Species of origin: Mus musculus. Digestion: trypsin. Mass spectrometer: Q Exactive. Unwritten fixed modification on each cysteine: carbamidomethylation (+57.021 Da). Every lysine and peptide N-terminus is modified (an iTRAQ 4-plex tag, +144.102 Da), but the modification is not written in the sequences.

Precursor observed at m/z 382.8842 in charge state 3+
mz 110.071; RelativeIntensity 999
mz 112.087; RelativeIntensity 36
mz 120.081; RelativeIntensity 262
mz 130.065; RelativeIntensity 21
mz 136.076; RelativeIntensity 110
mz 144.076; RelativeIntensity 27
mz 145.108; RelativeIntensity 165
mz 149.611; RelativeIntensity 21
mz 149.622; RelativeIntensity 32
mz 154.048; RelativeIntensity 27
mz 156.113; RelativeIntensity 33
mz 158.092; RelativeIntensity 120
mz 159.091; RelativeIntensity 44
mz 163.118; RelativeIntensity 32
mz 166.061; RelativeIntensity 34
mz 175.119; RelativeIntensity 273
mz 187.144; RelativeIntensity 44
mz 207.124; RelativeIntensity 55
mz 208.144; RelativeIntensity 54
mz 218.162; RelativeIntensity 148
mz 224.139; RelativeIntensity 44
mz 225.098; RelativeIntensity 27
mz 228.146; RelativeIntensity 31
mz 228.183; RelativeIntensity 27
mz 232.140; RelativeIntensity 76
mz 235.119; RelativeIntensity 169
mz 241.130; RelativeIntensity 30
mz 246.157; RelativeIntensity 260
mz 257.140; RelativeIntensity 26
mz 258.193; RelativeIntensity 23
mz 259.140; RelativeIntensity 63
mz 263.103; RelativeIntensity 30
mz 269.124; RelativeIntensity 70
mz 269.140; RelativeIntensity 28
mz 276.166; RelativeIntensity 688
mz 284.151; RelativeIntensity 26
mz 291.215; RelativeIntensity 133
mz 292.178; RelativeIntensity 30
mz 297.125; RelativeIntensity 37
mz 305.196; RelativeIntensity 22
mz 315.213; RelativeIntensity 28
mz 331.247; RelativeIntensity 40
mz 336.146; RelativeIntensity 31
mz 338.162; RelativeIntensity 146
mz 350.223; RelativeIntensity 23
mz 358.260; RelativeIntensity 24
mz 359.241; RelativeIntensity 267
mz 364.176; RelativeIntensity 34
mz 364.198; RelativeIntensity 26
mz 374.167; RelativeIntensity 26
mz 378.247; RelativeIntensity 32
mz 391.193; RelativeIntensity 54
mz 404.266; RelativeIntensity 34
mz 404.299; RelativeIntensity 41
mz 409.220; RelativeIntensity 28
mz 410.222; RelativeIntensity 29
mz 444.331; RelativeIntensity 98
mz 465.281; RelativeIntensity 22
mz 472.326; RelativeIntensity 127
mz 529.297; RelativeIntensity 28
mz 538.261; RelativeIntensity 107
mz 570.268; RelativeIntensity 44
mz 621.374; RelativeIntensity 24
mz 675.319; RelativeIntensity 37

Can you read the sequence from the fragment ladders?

Neutral mass 1145.631 Da (precursor m/z 382.8842, 3+).

y series read C-terminus first; origin at water plus a proton (19.018):
y1 175.119: +156.101 = R
y2 276.166: +101.047 = T
y3 391.193: +115.027 = D
y4 538.261: +147.068 = F
y5 675.319: +137.058 = H
Mass difference, last y ion to MH+: 471.32 = residues left unassigned

b-ion ladder, read starting at the N-terminus, from a single proton (1.007):
b1 246.157: +245.150 = T with the terminal +144.10
b2 359.241: +113.084 = L/I
b3 472.326: +113.085 = L/I

Match: TLLHFDTR, calculated mass 1145.631 Da. These steps cannot tell L from I.

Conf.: 0.99
Identified fragments: 110.071 H immonium, 276.166 y2, 175.119 y1, 359.241 b2, 120.081 F immonium, 246.157 b1, 145.108 tag ion, 218.162 a1, 338.162 y5++, 472.326 b3, 158.092 y1-NH3, 538.261 y4, 444.331 a3, 259.140 y2-NH3, 391.193 y3, 331.247 a2, 675.319 y5, 112.087 R-NH3 immonium, 263.103 FD internal, 374.167 y3-NH3, 305.196 b4++